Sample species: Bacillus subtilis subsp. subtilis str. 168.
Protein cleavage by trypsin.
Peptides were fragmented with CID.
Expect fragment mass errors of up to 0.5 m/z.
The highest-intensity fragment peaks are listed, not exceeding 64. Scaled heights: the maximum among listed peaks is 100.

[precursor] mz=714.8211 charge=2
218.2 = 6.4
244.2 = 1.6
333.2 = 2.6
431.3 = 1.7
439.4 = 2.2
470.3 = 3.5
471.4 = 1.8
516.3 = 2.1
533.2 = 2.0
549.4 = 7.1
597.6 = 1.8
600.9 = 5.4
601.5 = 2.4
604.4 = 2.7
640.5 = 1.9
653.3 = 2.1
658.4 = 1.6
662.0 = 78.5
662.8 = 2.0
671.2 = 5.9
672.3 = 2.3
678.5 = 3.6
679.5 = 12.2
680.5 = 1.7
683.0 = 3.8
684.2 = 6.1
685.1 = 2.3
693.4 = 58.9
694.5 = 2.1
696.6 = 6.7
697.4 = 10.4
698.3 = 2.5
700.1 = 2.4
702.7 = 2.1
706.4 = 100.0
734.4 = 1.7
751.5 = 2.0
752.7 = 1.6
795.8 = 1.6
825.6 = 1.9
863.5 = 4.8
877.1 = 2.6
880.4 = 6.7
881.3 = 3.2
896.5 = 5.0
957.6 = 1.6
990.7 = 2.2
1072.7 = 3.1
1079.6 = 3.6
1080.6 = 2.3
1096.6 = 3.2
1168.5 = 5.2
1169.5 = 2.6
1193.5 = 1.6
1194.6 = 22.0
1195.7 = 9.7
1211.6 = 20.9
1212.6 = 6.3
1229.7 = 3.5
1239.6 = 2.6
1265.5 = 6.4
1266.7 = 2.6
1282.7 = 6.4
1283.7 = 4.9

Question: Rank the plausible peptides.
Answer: (carb)-RFGEAFESEDAK, fairly confident, 85%

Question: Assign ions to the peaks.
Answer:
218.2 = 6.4 y2
244.2 = 1.6 none
333.2 = 2.6 y3
431.3 = 1.7 none
439.4 = 2.2 none
470.3 = 3.5 none
471.4 = 1.8 none
516.3 = 2.1 b4-NH3
533.2 = 2.0 b4
549.4 = 7.1 y5
597.6 = 1.8 none
600.9 = 5.4 none
601.5 = 2.4 none
604.4 = 2.7 b5
640.5 = 1.9 none
653.3 = 2.1 none
658.4 = 1.6 none
662.0 = 78.5 none
662.8 = 2.0 none
671.2 = 5.9 none
672.3 = 2.3 none
678.5 = 3.6 y6
679.5 = 12.2 none
680.5 = 1.7 none
683.0 = 3.8 none
684.2 = 6.1 none
685.1 = 2.3 none
693.4 = 58.9 none
694.5 = 2.1 none
696.6 = 6.7 none
697.4 = 10.4 none
698.3 = 2.5 none
700.1 = 2.4 none
702.7 = 2.1 none
706.4 = 100.0 none
734.4 = 1.7 none
751.5 = 2.0 b6
752.7 = 1.6 none
795.8 = 1.6 none
825.6 = 1.9 none
863.5 = 4.8 b7-NH3
877.1 = 2.6 none
880.4 = 6.7 b7
881.3 = 3.2 b7 13C
896.5 = 5.0 y8
957.6 = 1.6 none
990.7 = 2.2 none
1072.7 = 3.1 none
1079.6 = 3.6 b9-NH3
1080.6 = 2.3 b9-NH3 13C
1096.6 = 3.2 b9
1168.5 = 5.2 none
1169.5 = 2.6 none
1193.5 = 1.6 none
1194.6 = 22.0 b10-NH3
1195.7 = 9.7 b10-NH3 13C
1211.6 = 20.9 b10
1212.6 = 6.3 none
1229.7 = 3.5 y11
1239.6 = 2.6 none
1265.5 = 6.4 b11-NH3
1266.7 = 2.6 b11-NH3 13C
1282.7 = 6.4 b11
1283.7 = 4.9 b11 13C

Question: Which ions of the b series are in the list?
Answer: b4, b5, b6, b7, b9, b10 and b11.

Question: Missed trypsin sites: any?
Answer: Cleavage did not occur after R1; the total is 1.

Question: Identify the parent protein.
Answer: Probable enoyl-CoA hydratase (fadB, P94549), residues 230 to 241.